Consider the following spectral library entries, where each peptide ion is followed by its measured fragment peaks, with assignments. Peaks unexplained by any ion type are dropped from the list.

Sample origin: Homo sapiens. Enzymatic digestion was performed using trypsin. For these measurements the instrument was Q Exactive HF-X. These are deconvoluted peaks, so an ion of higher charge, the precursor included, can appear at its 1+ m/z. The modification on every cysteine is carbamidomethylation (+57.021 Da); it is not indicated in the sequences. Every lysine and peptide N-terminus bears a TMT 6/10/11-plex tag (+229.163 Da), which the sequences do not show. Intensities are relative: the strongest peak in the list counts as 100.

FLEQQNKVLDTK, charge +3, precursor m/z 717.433
230.170 40 tag ion
349.243 6 a1
376.276 5 y1
377.239 13 b1
462.328 2 a2
477.324 29 y2
490.323 7 b2
591.372 1 a3
592.351 8 y3
619.367 10 b3
705.436 11 y4
719.430 1 a4
747.426 5 b4
804.504 6 y5
875.485 4 b5
1161.764 3 y6
1275.806 5 y7
1318.791 7 a7
1346.786 14 b7
1403.866 3 y8
1417.860 4 a8
1445.854 9 b8
1514.895 2 y9-NH3
1531.924 5 y9
1558.938 5 b9
1656.943 1 b10-NH3
1660.965 5 y10
1673.965 20 b10
1774.053 6 y11
2150.283 100 parent
Confidence in the match: confident